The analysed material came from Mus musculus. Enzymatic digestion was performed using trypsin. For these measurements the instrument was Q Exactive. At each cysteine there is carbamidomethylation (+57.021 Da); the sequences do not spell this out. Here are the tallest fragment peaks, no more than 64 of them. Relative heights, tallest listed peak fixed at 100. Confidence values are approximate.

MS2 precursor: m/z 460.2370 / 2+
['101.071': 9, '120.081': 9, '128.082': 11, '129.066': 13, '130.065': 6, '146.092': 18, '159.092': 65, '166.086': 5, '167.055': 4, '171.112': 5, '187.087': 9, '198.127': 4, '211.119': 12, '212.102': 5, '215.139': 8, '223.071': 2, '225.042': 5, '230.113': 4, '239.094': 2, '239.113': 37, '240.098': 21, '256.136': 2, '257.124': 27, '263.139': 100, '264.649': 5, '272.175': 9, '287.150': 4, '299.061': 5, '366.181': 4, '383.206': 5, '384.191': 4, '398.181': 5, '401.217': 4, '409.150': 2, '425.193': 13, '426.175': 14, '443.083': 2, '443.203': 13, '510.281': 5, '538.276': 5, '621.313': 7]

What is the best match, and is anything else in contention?
QQWITPF, probability 0.90

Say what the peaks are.
101.071 -> a1 | 120.081 -> imm F | 159.092 -> imm W | 166.086 -> y1 | 215.139 -> int IT | 239.113 -> b2-H2O | 240.098 -> b2-NH3 | 257.124 -> b2 | 263.139 -> y2 | 383.206 -> int WIT-H2O | 401.217 -> int WIT | 425.193 -> b3-H2O | 426.175 -> b3-NH3 | 443.203 -> b3 | 538.276 -> b4-H2O

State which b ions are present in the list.
b2 and b3.